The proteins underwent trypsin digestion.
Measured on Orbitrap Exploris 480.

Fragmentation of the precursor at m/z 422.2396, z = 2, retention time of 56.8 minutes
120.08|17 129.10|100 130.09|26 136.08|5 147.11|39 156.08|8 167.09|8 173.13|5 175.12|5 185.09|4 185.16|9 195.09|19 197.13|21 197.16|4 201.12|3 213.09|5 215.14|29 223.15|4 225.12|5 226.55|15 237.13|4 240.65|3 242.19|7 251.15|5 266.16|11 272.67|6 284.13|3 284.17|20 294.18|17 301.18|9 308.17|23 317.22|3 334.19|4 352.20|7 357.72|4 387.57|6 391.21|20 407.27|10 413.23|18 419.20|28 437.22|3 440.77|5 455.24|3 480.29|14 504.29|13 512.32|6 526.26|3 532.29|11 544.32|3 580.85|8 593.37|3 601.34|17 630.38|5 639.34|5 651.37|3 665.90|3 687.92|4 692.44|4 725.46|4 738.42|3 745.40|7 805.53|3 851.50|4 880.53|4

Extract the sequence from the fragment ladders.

Taking the precursor at m/z 422.2396 with its charge of 2+, we get a neutral mass of 842.465 Da.

Reading from the C-terminal end, the y series starts at water plus a proton (19.018):
y1 147.11: +128.09 = K
y2 294.18: +147.07 = F
y3 407.27: +113.09 = L/I
y4 544.32: +137.05 = H
y5 601.34: +57.02 = G
Subtracting the last y ion from MH+: 242.13 = perhaps E + L/I, or K + N (order unknown)

So far the sequence reads <242.13>GHLFK, with masses in place of the unread parts. Each L may be isoleucine.

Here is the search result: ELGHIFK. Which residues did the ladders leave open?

242.13 Da is EL, whose residues add up to 242.127.
Whole peptide: calculated 842.465 Da, measured 842.465.

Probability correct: 99%
What each peak is: y1-H2O at 129.10, y1 at 147.11, a2 at 215.14, b4-H2O at 419.20, y1-NH3 at 130.09, int LGH at 308.17, precursor-H2O++ at 413.23, y2 at 294.18, y5 at 601.34, F immonium at 120.08, b5-H2O at 532.29, y3 at 407.27, y5++ at 301.18, y4++ at 272.67, b2-H2O at 225.12, y6++ at 357.72, y4 at 544.32, b4 at 437.22, int GHIF at 455.24